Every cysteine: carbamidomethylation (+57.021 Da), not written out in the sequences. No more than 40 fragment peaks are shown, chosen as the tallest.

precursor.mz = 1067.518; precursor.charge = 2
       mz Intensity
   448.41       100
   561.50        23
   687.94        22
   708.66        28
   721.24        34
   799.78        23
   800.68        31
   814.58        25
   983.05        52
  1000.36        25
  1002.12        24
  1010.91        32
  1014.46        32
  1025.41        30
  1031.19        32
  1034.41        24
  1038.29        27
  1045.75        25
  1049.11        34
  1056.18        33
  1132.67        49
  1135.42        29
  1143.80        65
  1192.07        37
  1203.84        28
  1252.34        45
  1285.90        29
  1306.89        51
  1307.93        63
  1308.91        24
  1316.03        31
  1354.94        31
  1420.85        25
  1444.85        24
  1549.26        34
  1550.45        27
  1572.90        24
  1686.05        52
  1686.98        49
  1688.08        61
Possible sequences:
1) ALADDVELYCFQFLPFGK with an M+1 precursor [very weak, 35%]
2) another sequence or form [moderate, 65%]
Measured neutral mass: 2133.021 Da (M+1 peak)
Fragment annotation: 448.41 y4, 561.50 y5, 708.66 y6, 799.78 a8, 1132.67 b10-H2O, 1143.80 y9, 1306.89 y10, 1572.90 b13, 1686.05 b14, 1686.98 b14 isotope

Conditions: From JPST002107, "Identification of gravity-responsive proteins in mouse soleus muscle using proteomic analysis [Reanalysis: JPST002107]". Organism of origin: Mus musculus. The peptides result from digestion with trypsin. Note that the data were acquired on LTQ Orbitrap Elite with CID fragmentation. Fragments were measured at unit resolution, so match them within 0.5 m/z.